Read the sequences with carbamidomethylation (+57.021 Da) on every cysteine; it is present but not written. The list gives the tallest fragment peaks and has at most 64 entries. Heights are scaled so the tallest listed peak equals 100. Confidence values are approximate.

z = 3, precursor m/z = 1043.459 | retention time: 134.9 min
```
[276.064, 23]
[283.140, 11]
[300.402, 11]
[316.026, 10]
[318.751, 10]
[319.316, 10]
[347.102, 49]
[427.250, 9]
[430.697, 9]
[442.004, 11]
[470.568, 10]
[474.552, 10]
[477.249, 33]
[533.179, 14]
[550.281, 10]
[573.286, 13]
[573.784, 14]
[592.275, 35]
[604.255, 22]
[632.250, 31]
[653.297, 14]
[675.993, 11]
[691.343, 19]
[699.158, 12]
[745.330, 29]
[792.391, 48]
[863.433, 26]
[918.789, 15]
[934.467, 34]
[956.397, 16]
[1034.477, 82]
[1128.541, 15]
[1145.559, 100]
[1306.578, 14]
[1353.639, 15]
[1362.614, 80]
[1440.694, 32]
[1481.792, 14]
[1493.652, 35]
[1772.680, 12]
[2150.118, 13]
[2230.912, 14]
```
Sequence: CDAWVINSMTESGAIMGCPNAATVDGCLK, probability 0.99
PTMs: only the fixed ones | Share of listed intensity explained: 65% | Cleavages seen: 15 of 28 | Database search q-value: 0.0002 | Observed mass: 3127.355 Da
Interpreted peaks:
| m/z | ion |
|---|---|
| 1145.559 | y11 |
| 1362.614 | y13 |
| 347.102 | b3 |
| 792.391 | y7 |
| 1493.652 | y14 |
| 592.275 | y5 |
| 934.467 | y9 |
| 477.249 | y4 |
| 632.250 | b5 |
| 745.330 | b6 |
| 863.433 | y8 |
| 276.064 | b2 |
| 604.255 | a5 |
| 691.343 | y6 |
| 1128.541 | y11-17 |
| 653.297 | y12^2 |
| 573.784 | y11^2 13C |
| 533.179 | b4 |
| 573.286 | y11^2 |
| 283.140 | int(PNA) |

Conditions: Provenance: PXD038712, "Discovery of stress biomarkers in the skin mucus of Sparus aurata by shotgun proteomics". Species sampled: Sparus aurata. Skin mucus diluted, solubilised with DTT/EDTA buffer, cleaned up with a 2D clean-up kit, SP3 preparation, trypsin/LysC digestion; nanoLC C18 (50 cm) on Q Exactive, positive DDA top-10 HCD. Experimental condition: material: skin mucus; treatment: hypoxia. The digestion used trypsin. Instrument | Q Exactive.